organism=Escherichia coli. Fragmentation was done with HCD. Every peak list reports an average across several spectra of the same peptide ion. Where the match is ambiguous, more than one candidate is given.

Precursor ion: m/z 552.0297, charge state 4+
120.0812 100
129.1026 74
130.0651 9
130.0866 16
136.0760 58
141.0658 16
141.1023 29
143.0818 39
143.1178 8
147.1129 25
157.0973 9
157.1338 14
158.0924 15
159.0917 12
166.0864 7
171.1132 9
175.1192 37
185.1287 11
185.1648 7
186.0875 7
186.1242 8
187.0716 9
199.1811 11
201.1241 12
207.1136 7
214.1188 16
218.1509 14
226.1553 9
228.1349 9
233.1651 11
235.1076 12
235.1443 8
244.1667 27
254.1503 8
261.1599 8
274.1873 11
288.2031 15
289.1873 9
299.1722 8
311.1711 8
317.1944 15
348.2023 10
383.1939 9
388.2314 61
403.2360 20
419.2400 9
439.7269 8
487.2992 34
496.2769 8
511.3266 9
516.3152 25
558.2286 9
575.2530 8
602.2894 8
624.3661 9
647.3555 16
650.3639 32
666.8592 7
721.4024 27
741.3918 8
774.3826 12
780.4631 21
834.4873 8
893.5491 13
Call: AAAPAFSEESIRDAAAMINAAK
How sure: 90%
Modifications: none
Protein's organism: Escherichia coli
Residues whose order the peaks leave open: A5-A16, I18-N19
Assigned peaks: 120.0812 = Imm-F | 129.1026 = y1-H2O+ | 130.0866 = y1-NH3+ | 143.0818 = b2+ | 147.1129 = y1+ | 186.1242 = a3+ | 201.1241 = y2-NH3+ | 214.1188 = b3+ | 218.1509 = y2+ | 289.1873 = y3+ | 299.1722 = int(INA) | 311.1711 = b4+ | 516.3152 = y5+ | 647.3555 = y6+